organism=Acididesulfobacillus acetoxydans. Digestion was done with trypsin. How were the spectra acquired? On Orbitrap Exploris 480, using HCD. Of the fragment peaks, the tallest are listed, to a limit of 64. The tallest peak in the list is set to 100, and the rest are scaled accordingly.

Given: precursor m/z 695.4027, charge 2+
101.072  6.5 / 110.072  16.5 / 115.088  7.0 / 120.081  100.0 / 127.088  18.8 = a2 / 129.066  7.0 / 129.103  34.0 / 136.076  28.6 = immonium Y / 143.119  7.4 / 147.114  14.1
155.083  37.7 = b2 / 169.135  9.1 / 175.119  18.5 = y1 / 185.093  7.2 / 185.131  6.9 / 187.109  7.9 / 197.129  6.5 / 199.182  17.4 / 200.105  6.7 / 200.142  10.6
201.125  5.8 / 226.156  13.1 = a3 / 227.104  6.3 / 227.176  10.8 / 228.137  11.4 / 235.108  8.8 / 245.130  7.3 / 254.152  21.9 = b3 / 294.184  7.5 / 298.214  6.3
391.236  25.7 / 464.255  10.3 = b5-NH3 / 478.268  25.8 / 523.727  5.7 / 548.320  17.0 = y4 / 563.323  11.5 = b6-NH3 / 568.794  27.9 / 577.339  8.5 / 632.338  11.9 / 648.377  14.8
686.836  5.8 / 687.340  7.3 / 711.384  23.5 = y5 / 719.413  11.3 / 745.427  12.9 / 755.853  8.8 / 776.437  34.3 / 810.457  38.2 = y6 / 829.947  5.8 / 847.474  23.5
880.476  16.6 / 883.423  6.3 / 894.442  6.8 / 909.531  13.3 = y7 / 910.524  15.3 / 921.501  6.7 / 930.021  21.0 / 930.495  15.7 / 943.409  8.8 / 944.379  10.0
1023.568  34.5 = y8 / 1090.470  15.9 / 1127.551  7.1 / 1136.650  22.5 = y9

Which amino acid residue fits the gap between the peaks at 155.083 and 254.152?
Difference 99.069, in line with valine (V) (residue mass 99.068).

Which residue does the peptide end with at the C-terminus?
R, arginine.

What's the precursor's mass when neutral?
M = (m/z − 1.00728) × 2 = 1388.791 Da.

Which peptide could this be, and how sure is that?
GPVLNVVYPIYR, probability 99%
Likely co-fragmented peptide: GPSYHQASDFFAGAAVSPFK/3 at m/z 695.34, with y1 = 147.114, y2 = 294.184, y3 = 391.236, y4 = 478.268, y5 = 577.339, y6 = 648.377, y7 = 719.413, y8 = 776.437, y9 = 847.474, b10 = 1090.470